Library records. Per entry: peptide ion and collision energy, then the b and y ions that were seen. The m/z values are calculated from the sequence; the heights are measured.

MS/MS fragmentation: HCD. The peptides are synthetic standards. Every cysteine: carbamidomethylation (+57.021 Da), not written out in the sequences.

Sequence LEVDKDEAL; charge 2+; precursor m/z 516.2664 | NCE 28
789.399,100 "y7"
243.134,79 "b2"
690.330,31 "y6"
900.431,30 "b8"
918.441,28 "y8"
132.102,25 "y1"
829.394,11 "b7"
203.139,8 "y2"
575.304,7 "y5"
450.719,6 "b8(2+)"
342.202,4 "b3"
700.351,2 "b6"
415.201,2 "b7(2+)"
457.229,2 "b4"
395.203,1 "y7(2+)"
585.324,1 "b5"

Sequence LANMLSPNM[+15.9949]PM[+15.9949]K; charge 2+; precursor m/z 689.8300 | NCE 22
836.364,100 "y7"
749.332,59 "y6"
949.448,39 "y8"
543.296,30 "b5"
299.171,22 "b3"
430.212,22 "b4"
597.769,21 "y10(2+)"
391.201,17 "y3"
630.328,14 "b6"
1080.489,10 "y9"
988.459,8 "b9"
185.128,4 "b2"
633.288,4 "y11(2+)"
1194.532,4 "y10"
540.748,3 "y9(2+)"
147.113,2 "y1"
652.279,2 "y5"
538.236,2 "y4"
1232.547,2 "b11"
475.228,1 "y8(2+)"
1265.569,1 "y11"
375.170,1 "y6(2+)"

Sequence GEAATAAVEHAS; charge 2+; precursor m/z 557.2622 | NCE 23
258.108,100 "b3"
785.379,90 "y8"
613.294,82 "y6"
187.071,74 "b2"
684.331,74 "y7"
329.146,74 "b4"
542.257,55 "y5"
430.193,46 "b5"
856.416,35 "y9"
443.188,35 "y4"
501.230,33 "b6"
927.453,28 "y10"
464.230,28 "y10(2+)"
314.146,21 "y3"
572.267,21 "b7"
504.741,12 "b11(2+)"
393.193,10 "y8(2+)"
671.336,9 "b8"
469.222,9 "b10(2+)"
177.087,8 "y2"
428.712,5 "y9(2+)"
937.437,4 "b10"
800.378,3 "b9"
528.751,2 "y11(2+)"
106.050,1 "y1"
1008.474,1 "b11"
342.669,1 "y7(2+)"

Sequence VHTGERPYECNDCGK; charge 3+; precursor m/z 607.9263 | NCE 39
237.135,100 "b2"
364.165,59 "y3"
204.134,42 "y2"
793.322,29 "y13(2+)"
147.113,26 "y1"
742.798,14 "y12(2+)"
1142.424,13 "y9"
479.192,10 "y4"
753.265,10 "y6"
593.235,7 "y5"
338.182,5 "b3"
882.308,4 "y7"
649.766,3 "y10(2+)"
1045.371,2 "y8"
571.716,2 "y9(2+)"
729.807,2 "b12(2+)"

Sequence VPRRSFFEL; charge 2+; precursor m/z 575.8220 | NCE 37
510.275,100 "b8(2+)"
526.288,69 "y8(2+)"
132.102,47 "y1"
197.128,36 "b2"
445.753,35 "b7(2+)"
298.685,23 "b5(2+)"
255.169,22 "b4(2+)"
372.219,18 "b6(2+)"
798.414,18 "y6"
353.230,8 "b3"
477.761,7 "y7(2+)"
261.145,7 "y2"
1051.568,6 "y8"
509.331,5 "b4"
743.431,5 "b6"
954.516,3 "y7"
408.213,3 "y3"
596.363,3 "b5"
890.500,2 "b7"